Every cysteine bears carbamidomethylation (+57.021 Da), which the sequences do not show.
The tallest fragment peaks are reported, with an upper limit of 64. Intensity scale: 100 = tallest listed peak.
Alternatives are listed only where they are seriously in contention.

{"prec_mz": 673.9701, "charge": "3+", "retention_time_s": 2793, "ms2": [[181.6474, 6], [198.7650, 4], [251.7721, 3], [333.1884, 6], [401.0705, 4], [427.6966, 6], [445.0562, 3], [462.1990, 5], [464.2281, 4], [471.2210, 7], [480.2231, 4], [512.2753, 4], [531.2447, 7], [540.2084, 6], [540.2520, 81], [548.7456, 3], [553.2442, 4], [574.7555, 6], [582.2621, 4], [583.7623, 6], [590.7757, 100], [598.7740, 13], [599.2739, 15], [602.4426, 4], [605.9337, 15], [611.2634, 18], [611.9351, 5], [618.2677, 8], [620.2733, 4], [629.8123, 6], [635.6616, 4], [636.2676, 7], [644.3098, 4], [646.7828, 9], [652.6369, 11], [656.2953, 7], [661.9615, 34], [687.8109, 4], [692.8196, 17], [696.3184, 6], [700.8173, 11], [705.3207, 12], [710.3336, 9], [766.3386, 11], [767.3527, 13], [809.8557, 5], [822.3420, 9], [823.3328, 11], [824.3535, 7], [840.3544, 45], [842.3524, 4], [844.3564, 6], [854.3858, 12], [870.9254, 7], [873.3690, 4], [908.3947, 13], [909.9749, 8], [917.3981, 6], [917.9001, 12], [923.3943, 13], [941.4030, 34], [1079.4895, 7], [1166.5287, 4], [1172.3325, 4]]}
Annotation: 333.1884 [y_3], 464.2281 [y_4], 611.2634 [y_5], 710.3336 [y_6], 767.3527 [y_7], 854.3858 [y_8], 427.6966 [y_8²⁺], 1079.4895 [y_10], 540.2520 [y_10²⁺], 590.7757 [y_11²⁺], 692.8196 [y_13²⁺], 766.3386 [y_14²⁺], 809.8557 [y_15²⁺], 917.3981 [y_17²⁺], 611.9351 [y_17³⁺], 636.2676 [b_6], 840.3544 [b_8], 941.4030 [b_9], 531.2447 [y_10-H2O²⁺], 582.2621 [y_11-NH3²⁺], 908.3947 [y_17-H2O²⁺], 471.2210 [b_5-H2O], 822.3420 [b_8-H2O], 823.3328 [b_8-NH3], 923.3943 [b_9-H2O], 652.6369 [precursor-CH4SO³⁺], 917.9001 [y_17²⁺+i]
Best hit: SVNTSM[Oxidation]GFTPQSGVM[Oxidation]MGTR (moderate) or SVNTSM[Oxidation]GFTPQSGVMM[Oxidation]GTR (very low)
Precursor neutral mass: 2018.888 Da

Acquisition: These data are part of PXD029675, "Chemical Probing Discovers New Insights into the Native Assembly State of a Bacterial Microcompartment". Source organism: Salmonella enterica subsp. enterica serovar Typhimurium str. LT2. The sample: strain: LT2; treatment: DSSO cross-linker. Peptides were produced with trypsin as the protease. Instrument: Orbitrap Fusion Lumos (fragmentation by CID).